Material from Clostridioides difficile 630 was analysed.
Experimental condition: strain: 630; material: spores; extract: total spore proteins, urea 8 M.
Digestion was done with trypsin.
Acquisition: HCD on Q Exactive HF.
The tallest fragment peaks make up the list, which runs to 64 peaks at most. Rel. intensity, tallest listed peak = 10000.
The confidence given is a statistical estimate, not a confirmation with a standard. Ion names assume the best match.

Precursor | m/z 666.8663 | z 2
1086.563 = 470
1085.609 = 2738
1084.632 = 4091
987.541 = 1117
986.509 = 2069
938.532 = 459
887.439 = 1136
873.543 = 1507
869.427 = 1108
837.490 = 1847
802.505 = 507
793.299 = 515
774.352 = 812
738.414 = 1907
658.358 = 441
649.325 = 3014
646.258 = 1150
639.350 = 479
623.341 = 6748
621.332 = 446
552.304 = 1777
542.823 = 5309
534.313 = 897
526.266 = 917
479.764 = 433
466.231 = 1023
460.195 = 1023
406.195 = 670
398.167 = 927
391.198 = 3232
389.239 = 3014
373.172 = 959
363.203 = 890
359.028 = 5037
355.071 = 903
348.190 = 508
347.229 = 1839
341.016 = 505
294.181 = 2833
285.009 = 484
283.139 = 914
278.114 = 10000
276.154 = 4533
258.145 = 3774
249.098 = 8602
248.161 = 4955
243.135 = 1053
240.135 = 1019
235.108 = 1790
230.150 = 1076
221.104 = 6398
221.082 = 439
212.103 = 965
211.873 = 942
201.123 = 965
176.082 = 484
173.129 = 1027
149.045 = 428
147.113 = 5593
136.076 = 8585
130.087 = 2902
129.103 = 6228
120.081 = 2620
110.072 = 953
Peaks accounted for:
ion	m/z
y1	147.113
y2	248.161
y3	347.229
y7	802.505
y8	873.543
y10	1084.632
y10 2+	542.823
b2	249.098
b4	460.195
b6	646.258
b7	774.352
b8	887.439
b9	986.509
y1-H2O	129.103
y1-NH3	130.087
y2-H2O	230.150
y10-NH3 2+	534.313
b8-H2O	869.427
a2	221.104
parent-NH3 2+	658.358
internal PNA	283.139
internal PNAD	398.167
internal PNADK	526.266
internal PNADKL	639.350
Imm-H	110.072
Sequence: [-17.0265]-QHPNADKLVVTK 99%
PTMs: cyclisation to pyroglutamate on the N-terminus; Calculated monoisotopic mass: 1331.7197 Da; Mass error: -1.3 ppm; Bond coverage: 9 of 11; Protein's organism: Clostridioides difficile; Measured neutral mass: 1331.718 Da